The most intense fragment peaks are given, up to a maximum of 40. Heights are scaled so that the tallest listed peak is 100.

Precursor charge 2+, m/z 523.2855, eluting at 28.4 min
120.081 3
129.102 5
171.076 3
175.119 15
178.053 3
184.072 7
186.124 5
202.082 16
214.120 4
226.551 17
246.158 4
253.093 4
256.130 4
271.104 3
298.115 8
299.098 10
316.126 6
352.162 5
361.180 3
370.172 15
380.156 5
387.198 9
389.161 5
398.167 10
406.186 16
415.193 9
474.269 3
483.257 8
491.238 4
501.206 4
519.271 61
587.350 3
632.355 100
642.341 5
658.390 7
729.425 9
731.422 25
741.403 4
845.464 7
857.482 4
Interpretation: STQAALLADR [high]
Formula: C43H76N14O16; Intensity explained: 14%; Bond coverage: 7 of 9
Fragment assignments:
120.081 3 ?
129.102 5 ?
171.076 3 b2-H2O
175.119 15 y1
178.053 3 ?
184.072 7 ?
186.124 5 ?
202.082 16 ?
214.120 4 ?
226.551 17 ?
246.158 4 ?
253.093 4 ?
256.130 4 ?
271.104 3 ?
298.115 8 ?
299.098 10 ?
316.126 6 ?
352.162 5 ?
361.180 3 y3
370.172 15 b4-H2O
380.156 5 ?
387.198 9 ?
389.161 5 ?
398.167 10 ?
406.186 16 ?
415.193 9 ?
474.269 3 y4
483.257 8 ?
491.238 4 ?
501.206 4 ?
519.271 61 ?
587.350 3 y5
632.355 100 ?
642.341 5 ?
658.390 7 y6
729.425 9 y7
731.422 25 ?
741.403 4 ?
845.464 7 ?
857.482 4 y8
Another precursor seems to contribute: GGSNVILC(cam)AR, charge 2, m/z 523.77; its peaks: b3 202.082, y2 246.158, b4 316.126, y3 406.186, b5 415.193, y4 519.271, y5 632.355, y6 731.422, y7 845.464

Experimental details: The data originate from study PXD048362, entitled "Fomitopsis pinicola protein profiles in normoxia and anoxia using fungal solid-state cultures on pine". The material is from Fomitopsis pinicola. The protease here was trypsin. Instrument = Orbitrap Exploris 480.